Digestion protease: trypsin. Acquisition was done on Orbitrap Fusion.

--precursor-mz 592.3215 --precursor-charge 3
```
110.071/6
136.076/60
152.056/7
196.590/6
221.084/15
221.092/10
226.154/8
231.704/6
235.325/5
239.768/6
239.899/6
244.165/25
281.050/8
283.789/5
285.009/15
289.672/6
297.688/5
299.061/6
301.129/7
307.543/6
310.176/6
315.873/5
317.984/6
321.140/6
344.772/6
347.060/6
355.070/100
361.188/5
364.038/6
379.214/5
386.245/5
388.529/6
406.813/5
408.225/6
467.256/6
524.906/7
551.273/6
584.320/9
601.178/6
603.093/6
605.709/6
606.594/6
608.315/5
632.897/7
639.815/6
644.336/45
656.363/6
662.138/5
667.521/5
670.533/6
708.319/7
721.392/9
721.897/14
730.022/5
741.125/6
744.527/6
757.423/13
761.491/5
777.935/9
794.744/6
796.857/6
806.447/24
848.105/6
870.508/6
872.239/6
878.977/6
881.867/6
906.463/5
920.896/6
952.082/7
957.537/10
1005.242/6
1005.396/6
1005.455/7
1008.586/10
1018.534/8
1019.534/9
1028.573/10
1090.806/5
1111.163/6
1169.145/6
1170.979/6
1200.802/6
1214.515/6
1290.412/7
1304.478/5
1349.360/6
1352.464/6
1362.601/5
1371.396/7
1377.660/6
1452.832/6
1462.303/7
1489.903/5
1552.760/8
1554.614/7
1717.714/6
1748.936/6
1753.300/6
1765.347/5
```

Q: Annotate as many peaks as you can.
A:
110.07: H immonium
136.08: Y immonium
221.09: b2
226.15: y2-H2O
244.17: y2
379.21: y7^2
644.34: y6
721.39: y13^2
721.90: y13^2 isotope
757.42: y7
777.94: y14^2
806.45: y15^2
870.51: y8
957.54: y9
1018.53: b9
1019.53: b9 isotope
1028.57: y10

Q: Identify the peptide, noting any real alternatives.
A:
1. YGLIYHASLIGQSQPK | 99%

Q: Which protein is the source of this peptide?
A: Nop domain-containing protein (CHLRE_10g441400v5, A0A2K3DAI9), residues 337 to 352.